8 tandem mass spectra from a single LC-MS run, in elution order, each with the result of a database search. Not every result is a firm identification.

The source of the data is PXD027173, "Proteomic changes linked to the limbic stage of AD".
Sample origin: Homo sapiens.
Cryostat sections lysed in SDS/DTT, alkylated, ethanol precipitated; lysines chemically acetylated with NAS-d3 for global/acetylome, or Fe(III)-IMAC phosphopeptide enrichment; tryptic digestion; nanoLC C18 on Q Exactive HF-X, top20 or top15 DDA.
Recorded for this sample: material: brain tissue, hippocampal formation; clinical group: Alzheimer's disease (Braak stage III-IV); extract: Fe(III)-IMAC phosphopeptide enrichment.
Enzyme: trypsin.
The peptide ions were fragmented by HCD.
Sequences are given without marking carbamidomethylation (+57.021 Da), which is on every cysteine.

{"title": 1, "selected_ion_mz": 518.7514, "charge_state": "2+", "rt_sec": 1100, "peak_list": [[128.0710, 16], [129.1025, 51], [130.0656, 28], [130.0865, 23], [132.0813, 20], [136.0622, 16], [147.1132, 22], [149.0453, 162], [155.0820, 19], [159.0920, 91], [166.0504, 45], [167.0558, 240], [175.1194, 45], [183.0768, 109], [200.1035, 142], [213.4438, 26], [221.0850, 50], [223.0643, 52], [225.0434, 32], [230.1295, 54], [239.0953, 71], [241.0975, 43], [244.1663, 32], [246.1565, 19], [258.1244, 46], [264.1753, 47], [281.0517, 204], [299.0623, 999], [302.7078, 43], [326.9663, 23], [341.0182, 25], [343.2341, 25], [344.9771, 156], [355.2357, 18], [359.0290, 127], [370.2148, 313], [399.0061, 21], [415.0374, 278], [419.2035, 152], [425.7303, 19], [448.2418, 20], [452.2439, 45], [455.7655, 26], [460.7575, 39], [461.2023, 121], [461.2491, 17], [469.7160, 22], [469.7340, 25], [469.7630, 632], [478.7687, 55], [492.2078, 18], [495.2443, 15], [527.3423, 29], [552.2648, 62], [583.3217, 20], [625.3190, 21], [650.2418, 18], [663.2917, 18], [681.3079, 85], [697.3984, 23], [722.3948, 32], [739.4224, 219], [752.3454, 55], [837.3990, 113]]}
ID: AQPDT[+79.9663]LRR (30%); alternatively none of these (70%)
Ion assignments: y1 (175.1194) | b2-NH3 (183.0768) | b2 (200.1035) | y4-H3PO4(2+) (264.1753) | y6-H3PO4(2+) (370.2148) | y6(2+) (419.2035) | p-H3PO4(2+) (469.7630) | y4-H3PO4 (527.3423) | y4 (625.3190) | internal PDT[+79.9663]LR (663.2917) | y6-H3PO4 (739.4224) | y6 (837.3990)

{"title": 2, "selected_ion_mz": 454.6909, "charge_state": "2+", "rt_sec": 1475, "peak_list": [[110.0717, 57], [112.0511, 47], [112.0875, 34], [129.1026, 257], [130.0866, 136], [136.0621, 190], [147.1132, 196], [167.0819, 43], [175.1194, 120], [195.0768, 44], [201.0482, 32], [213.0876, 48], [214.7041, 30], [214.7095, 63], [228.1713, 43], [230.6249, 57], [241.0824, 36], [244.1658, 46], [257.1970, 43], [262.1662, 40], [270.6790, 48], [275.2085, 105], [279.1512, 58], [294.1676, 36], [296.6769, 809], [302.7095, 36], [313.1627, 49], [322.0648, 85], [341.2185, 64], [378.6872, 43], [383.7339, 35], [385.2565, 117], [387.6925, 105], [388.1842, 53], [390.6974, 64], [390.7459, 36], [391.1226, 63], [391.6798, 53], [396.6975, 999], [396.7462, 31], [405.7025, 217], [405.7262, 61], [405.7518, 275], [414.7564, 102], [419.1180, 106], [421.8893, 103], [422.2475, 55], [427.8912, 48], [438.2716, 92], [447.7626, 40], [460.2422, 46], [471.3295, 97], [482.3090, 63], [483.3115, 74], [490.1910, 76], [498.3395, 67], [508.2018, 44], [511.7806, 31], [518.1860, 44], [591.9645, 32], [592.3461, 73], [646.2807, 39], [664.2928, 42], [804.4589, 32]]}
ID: not identified

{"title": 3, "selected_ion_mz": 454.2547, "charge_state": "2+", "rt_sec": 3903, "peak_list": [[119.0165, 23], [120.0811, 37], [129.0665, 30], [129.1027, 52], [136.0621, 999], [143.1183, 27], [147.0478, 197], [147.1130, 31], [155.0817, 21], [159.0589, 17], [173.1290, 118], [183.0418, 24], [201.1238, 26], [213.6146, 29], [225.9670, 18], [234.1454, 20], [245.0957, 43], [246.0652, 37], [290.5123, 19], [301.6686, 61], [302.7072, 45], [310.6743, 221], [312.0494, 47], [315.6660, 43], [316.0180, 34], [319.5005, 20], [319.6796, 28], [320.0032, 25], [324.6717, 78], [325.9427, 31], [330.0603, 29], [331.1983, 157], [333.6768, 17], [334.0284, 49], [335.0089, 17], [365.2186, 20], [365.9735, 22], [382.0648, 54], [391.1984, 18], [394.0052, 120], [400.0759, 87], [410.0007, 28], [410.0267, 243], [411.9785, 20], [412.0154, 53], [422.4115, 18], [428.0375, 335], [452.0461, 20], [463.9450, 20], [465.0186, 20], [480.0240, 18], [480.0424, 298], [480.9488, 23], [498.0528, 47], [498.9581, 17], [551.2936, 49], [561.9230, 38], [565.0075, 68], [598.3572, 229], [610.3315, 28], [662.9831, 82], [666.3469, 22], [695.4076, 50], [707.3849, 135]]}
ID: not identified

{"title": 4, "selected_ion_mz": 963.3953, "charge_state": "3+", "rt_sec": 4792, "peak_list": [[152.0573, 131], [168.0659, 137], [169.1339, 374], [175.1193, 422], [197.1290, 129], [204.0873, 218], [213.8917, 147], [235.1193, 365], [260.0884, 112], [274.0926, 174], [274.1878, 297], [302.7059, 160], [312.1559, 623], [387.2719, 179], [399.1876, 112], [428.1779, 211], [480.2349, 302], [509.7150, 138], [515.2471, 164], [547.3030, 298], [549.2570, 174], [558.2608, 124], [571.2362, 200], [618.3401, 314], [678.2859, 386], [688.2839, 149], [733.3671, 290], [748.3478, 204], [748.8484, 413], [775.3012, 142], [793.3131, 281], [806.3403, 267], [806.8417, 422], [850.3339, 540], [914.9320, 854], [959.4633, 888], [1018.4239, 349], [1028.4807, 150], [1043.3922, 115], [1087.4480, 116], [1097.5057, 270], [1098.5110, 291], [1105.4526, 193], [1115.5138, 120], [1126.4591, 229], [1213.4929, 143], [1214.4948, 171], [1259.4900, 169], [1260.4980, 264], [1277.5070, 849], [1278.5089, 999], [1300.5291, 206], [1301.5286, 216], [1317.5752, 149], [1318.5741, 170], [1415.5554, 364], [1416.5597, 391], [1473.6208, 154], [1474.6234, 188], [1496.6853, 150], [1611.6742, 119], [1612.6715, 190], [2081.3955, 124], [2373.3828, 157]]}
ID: none found

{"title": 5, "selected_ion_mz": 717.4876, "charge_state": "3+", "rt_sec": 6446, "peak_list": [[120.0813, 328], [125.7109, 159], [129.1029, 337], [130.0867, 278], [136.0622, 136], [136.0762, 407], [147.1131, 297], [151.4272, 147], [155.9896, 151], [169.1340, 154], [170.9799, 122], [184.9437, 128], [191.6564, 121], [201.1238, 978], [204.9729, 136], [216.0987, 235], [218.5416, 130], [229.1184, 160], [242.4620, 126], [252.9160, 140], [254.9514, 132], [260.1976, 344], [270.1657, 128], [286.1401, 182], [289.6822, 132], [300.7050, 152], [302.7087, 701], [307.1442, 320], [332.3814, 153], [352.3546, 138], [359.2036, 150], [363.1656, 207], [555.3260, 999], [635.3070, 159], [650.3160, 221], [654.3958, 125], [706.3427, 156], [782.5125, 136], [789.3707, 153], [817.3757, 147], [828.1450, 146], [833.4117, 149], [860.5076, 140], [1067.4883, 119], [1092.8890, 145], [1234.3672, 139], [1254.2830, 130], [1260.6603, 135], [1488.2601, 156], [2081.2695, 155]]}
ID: no peptide assigned

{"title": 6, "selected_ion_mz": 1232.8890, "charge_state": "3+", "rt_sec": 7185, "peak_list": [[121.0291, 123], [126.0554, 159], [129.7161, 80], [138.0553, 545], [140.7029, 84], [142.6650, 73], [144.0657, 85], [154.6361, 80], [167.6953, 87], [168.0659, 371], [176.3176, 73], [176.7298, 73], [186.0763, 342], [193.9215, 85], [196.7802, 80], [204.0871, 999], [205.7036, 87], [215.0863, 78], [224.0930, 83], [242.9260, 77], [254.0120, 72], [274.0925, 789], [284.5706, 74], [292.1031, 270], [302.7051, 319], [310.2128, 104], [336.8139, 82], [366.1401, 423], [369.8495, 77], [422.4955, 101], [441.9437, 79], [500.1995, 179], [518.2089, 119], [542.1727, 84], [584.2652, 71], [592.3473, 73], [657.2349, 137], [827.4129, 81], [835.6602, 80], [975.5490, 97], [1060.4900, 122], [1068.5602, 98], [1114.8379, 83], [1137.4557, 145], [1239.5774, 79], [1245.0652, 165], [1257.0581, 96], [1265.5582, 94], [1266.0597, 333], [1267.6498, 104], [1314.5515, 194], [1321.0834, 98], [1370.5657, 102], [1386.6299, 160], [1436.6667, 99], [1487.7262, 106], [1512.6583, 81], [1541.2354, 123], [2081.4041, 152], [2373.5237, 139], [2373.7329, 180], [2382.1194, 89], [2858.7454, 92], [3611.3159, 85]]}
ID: unknown

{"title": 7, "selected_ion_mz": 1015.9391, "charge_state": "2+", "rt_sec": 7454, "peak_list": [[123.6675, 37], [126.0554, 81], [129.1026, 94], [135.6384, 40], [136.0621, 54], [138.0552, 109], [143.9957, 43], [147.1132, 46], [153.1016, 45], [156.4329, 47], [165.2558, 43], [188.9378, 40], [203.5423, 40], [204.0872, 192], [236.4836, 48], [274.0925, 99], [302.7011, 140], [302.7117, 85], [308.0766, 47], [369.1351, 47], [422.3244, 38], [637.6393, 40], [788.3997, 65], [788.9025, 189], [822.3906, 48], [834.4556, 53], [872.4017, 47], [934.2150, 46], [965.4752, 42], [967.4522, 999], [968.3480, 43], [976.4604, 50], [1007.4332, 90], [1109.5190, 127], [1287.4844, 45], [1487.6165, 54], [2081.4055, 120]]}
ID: unassigned

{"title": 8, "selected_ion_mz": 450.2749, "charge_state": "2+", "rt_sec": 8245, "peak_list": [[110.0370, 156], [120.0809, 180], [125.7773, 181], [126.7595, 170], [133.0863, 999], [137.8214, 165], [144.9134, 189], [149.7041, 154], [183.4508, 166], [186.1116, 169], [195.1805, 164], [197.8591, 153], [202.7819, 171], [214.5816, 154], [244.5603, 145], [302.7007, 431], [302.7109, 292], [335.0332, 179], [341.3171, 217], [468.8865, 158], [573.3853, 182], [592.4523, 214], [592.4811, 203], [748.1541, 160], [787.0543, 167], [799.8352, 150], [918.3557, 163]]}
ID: no reliable match